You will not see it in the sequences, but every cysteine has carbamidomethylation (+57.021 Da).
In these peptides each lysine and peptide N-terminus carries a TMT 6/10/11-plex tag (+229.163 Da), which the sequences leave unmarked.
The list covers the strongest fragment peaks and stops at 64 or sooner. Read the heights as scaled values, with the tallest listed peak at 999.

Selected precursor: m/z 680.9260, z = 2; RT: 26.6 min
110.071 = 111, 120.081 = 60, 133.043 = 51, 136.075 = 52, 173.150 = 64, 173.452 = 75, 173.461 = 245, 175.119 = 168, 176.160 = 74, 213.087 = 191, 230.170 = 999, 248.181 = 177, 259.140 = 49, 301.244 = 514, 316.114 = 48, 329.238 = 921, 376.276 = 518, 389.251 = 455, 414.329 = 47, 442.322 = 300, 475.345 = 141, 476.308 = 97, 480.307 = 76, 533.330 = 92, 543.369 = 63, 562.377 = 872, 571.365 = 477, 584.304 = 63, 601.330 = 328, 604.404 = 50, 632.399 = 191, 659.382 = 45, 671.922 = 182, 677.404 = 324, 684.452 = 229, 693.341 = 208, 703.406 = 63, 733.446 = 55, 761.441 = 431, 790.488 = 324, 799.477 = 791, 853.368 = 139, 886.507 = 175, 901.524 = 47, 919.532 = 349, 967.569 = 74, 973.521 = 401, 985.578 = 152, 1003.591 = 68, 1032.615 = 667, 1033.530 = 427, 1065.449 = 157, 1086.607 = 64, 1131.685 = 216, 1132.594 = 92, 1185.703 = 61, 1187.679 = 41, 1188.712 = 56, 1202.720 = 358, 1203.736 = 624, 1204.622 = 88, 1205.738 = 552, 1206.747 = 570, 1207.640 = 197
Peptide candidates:
- VLELDSVK: 99%
Molecular formula: C56[13C]8H111N11[15N]2O18
Precursor error: -0.3 ppm
Bonds covered: 7 of 7
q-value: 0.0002
Protein's organism: Homo sapiens
Annotation:
230.17: whole tag
301.24: a1+
329.24: b1+
376.28: y1+
414.33: a2+
442.32: b2+
475.35: y2+
543.37: a3+
562.38: y3+
571.37: b3+
671.92: parent-H2O++
677.40: y4+
684.45: b4+
790.49: y5+
799.48: b5+
886.51: b6+
901.52: y6-H2O+
919.53: y6+
967.57: b7-H2O+
985.58: b7+
1032.62: y7+

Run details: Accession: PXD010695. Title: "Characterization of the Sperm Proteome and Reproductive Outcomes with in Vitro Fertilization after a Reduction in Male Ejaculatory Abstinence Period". The sample is from Homo sapiens. Digestion: trypsin. The fragmentation method was HCD, and the measurements were made on Orbitrap Fusion.